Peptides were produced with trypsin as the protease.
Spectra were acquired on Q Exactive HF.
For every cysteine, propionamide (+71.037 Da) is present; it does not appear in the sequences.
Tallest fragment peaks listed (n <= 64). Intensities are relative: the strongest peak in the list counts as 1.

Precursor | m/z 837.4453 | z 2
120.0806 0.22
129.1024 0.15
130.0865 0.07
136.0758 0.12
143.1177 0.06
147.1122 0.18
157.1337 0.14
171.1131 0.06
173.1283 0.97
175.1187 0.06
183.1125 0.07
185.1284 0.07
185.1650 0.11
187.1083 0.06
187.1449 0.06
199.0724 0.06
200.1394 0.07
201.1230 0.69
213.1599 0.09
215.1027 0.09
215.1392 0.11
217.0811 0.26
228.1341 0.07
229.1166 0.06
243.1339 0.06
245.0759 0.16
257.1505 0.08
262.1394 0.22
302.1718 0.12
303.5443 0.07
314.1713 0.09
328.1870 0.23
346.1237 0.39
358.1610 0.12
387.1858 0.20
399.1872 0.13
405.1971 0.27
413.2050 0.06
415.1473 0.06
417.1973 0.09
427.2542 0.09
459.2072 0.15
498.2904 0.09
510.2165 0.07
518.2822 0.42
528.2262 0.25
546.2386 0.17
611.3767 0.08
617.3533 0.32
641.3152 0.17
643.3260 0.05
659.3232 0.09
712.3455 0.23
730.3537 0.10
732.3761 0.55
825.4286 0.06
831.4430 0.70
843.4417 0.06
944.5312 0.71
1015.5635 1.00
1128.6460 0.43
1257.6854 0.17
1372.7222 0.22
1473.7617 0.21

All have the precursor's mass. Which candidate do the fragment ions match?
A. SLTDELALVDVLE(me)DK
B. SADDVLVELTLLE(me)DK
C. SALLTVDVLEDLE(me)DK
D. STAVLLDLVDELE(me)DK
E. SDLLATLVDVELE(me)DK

SLTDELALVDVLE(me)DK, choice A.

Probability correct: 90%
Peak identities: 147.1122 is y1, 262.1394 is y2, 405.1971 is y3, 518.2822 is y4, 617.3533 is y5, 732.3761 is y6, 831.4430 is y7, 944.5312 is y8, 1015.5635 is y9, 1128.6460 is y10, 1257.6854 is y11, 1372.7222 is y12, 1473.7617 is y13, 201.1230 is b2, 302.1718 is b3, 417.1973 is b4, 546.2386 is b5, 659.3232 is b6, 730.3537 is b7, 843.4417 is b8, 129.1024 is y1-H2O, 130.0865 is y1-NH3, 387.1858 is y3-H2O, 183.1125 is b2-H2O, 399.1872 is b4-H2O, 528.2262 is b5-H2O, 641.3152 is b6-H2O, 712.3455 is b7-H2O, 825.4286 is b8-H2O, 173.1283 is a2, 157.1337 is int LA-CO, 185.1284 is int LA, 185.1650 is int LV-CO, 187.1083 is int VD-CO, 187.1449 is int LT-CO, 199.0724 is int TD-H2O, 213.1599 is int LV, 215.1027 is int VD, 215.1392 is int LT, 217.0811 is int TD, 243.1339 is int EL, 245.0759 is int DE, 257.1505 is int LE(me), 314.1713 is int ELA, 328.1870 is int LVD, 346.1237 is int TDE, 358.1610 is int DEL, 427.2542 is int ELAL, 459.2072 is int LTDE